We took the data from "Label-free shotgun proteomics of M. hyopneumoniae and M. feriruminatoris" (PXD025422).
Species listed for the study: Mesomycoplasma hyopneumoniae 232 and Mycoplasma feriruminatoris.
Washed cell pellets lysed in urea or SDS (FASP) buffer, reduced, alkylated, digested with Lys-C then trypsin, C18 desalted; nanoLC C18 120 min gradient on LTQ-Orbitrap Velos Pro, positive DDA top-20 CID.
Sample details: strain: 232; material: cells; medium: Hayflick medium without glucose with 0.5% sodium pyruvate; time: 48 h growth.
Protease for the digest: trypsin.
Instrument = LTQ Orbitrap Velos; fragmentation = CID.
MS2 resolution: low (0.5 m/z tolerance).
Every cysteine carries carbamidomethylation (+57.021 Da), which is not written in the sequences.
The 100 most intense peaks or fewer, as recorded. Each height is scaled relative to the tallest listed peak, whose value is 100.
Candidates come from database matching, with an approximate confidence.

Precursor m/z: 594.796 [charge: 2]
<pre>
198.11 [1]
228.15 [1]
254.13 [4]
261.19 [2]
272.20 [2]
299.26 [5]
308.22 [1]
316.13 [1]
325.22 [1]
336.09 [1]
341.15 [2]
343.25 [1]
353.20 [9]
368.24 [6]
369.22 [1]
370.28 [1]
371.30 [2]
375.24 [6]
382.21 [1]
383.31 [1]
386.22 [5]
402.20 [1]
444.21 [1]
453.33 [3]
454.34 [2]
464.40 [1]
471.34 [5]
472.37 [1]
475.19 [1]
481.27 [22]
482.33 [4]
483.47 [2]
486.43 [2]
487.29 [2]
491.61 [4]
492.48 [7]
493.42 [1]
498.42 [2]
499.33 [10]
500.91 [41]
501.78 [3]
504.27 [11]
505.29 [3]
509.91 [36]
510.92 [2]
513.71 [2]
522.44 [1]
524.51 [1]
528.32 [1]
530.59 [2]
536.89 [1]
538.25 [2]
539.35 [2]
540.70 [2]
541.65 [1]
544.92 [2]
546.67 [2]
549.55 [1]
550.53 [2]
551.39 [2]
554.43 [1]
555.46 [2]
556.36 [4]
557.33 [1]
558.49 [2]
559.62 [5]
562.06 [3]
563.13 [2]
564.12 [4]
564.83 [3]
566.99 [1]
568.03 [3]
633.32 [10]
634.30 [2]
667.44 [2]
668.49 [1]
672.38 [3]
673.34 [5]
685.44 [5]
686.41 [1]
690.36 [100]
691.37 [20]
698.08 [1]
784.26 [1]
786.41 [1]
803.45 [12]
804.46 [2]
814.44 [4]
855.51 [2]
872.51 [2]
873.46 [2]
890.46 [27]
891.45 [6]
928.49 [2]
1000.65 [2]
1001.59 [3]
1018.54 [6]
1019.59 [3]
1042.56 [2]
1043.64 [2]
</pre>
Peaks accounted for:
  690.36 y6
  500.91 y9-H2O++
  509.91 y9++
  890.46 y8
  481.27 b5-H2O
  691.37 y6 isotope
  803.45 y7
  504.27 y4
  633.32 y5
  499.33 b5
  891.45 y8 isotope
  1018.54 y9
  375.24 y3
  368.24 b4-H2O
  673.34 y6-NH3
  299.26 b3
  471.34 a5
  685.44 b7
  386.22 b4
  556.36 b6
  814.44 b8
  1001.59 y9-NH3
  672.38 y6-H2O
  1019.59 y9 isotope
  505.29 y4 isotope
  804.46 y7 isotope
  872.51 y8-H2O
  487.29 y4-NH3
  1042.56 b10
  634.30 y5 isotope
  686.41 b7 isotope
  557.33 b6 isotope
Putative IDs: {"AVQSLGEENNK": 0.99}
Mods: none | Elemental formula: C48H81N15O20 | Calculated mass: 1187.5782 Da | Share of listed intensity explained: 73% | Cleavages seen: 8 of 10 | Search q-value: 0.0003 | Source protein: DUF1410 domain-containing protein (mhp447, Q600K8) | Protein positions: 3562-3572 | Precursor neutral mass: 1187.577 Da